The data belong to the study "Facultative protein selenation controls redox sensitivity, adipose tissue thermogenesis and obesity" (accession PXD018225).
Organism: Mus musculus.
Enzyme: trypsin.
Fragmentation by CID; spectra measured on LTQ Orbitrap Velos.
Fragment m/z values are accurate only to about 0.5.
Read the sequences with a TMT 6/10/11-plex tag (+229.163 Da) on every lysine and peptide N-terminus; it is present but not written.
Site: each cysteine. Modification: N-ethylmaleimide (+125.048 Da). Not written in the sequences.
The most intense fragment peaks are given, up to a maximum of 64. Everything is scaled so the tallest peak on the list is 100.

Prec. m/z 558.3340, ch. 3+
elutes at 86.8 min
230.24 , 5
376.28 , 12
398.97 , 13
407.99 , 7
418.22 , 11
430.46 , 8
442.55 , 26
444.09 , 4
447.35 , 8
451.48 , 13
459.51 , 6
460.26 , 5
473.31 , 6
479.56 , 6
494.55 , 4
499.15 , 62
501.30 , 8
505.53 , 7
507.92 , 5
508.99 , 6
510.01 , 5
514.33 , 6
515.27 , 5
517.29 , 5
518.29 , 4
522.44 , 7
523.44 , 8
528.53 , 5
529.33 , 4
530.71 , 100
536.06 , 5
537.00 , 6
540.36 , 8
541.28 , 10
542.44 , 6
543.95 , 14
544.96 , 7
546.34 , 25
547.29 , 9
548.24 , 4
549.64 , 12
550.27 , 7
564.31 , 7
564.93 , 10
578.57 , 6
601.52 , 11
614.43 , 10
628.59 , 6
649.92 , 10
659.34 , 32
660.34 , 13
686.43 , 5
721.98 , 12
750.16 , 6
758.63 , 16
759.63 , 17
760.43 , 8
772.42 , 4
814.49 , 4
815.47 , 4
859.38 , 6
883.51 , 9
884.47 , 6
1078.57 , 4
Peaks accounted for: {"418.22": "y4", "430.46": "y8²⁺", "442.55": "b7-H2O²⁺", "451.48": "b7²⁺", "473.31": "a3", "499.15": "b8-H2O²⁺", "501.30": "b3", "507.92": "b8²⁺", "530.71": "y10²⁺", "546.34": "y5", "547.29": "y5 iso1", "614.43": "b4", "628.59": "b10²⁺", "659.34": "y6", "660.34": "y6 iso1", "772.42": "y7", "814.49": "b6", "859.38": "y8", "883.51": "b7-H2O", "884.47": "b7-H2O iso1"}
First choice: TLGLTVSLIQDAGR
Estimated confidence: 99%
Modifications: only the fixed ones
Elemental formula: C70[13C]4H130N19[15N]O23
Calculated mass: 1671.9722 Da
Share of listed intensity explained: 53%
Cleavages seen: 7 of 13
Protein match: Peptidyl-tRNA hydrolase 2, mitochondrial (Ptrh2, Q8R2Y8)
Position in protein: 137-150
Species: Mus musculus
Precursor neutral mass: 1671.980 Da